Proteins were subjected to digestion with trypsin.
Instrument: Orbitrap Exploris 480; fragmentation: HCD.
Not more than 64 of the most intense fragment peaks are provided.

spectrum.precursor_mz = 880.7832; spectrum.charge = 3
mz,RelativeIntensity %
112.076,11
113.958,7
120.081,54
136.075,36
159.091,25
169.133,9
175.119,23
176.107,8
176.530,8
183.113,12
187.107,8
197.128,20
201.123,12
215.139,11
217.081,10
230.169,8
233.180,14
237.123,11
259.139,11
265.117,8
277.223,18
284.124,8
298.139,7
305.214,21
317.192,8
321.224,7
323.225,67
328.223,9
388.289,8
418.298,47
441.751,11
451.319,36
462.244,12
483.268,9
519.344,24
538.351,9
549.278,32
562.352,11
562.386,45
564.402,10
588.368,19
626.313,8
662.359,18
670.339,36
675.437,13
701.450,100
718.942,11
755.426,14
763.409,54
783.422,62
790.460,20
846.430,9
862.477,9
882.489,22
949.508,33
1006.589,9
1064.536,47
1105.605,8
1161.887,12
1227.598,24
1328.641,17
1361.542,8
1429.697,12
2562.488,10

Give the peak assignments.
175.119 y1; 462.244 y3; 549.278 y4; 662.359 y5; 763.409 y6; 862.477 y7; 949.508 y8; 1064.536 y9; 1227.598 y10; 1328.641 y11; 1429.697 y12; 418.298 b1; 519.344 b2; 670.339 b3; 783.422 b4; 882.489 b5; 259.139 y2-NH3; 755.426 a4; 183.113 internal VT-H2O; 187.107 internal SV; 197.128 internal LT-H2O; 201.123 internal VT; 215.139 internal LT; 217.081 internal TD; 237.123 internal TY-CO; 265.117 internal TY; 136.075 Imm-Y; 159.091 Imm-W; 305.214 intact tag

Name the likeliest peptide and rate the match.
1. (tmtpro)-LTC(triox)LVTDLTTYDSVTISWTR (good, 90%)